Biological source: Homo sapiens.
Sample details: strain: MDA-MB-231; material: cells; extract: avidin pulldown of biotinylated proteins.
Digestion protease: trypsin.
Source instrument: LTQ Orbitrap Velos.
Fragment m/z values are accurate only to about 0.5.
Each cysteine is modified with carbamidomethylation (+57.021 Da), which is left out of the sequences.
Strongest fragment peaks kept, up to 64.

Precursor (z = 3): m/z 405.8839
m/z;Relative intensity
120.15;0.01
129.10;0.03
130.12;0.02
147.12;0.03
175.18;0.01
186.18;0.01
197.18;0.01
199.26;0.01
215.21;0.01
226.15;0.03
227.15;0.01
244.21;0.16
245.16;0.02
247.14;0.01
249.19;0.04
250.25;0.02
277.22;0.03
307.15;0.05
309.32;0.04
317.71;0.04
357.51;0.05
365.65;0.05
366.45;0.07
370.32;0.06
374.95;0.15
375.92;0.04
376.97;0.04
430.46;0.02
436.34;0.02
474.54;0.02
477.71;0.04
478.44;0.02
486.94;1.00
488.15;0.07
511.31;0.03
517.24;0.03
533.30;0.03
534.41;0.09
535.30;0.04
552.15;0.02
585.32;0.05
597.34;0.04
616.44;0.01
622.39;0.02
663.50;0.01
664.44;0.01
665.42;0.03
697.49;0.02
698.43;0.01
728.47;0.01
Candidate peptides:
#1 FPIEGGQKDPK (confidence 95%)
Modifications: none | Formula: C55H86N14O17 | Precursor mass error: +0.3 ppm | Matched intensity: 1% | Bond coverage: 1 of 10 | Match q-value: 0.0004 | Precursor neutral mass: 1214.630 Da | Residues the ladder does not order: F1-P10
Peak annotations: y1 147.12